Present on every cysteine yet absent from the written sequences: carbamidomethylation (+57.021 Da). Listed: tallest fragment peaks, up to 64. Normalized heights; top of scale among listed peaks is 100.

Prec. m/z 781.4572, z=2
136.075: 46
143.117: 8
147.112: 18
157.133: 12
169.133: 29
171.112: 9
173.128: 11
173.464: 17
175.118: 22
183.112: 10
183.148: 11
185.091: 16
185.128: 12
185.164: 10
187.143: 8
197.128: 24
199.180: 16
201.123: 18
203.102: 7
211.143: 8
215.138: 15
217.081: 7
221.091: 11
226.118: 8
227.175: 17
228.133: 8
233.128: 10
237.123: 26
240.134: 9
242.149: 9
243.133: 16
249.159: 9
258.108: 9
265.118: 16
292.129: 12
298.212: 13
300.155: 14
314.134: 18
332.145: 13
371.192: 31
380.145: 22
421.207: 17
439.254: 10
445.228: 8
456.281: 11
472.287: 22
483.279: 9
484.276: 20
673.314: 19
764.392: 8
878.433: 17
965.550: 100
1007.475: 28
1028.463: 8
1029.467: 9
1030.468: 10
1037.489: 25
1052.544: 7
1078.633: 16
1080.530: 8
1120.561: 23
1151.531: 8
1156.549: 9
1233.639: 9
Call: IAGELLPSVIHVSAR - highly likely, 85%
Formula: C70H120N20O20
Theoretical neutral mass: 1560.8988 Da
Mass error: +0.7 ppm
Explained intensity: 26%
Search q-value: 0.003
Precursor neutral mass: 1560.900 Da
Stretches of unproven order: I1-A2, P7-A14
Assigned peaks:
ion	m/z
y1+	175.118
y9+	965.550
y9++	483.279
y10+	1078.633
b2+	185.128
b3+	242.149
b4+	371.192
b5+	484.276
a2+	157.133
a5+	456.281
internal AGE	258.108
internal GEL	300.155

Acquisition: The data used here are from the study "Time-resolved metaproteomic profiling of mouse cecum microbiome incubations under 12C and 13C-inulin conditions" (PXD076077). Proteins were proteolysed with trypsin. Instrument: Orbitrap Fusion, HCD.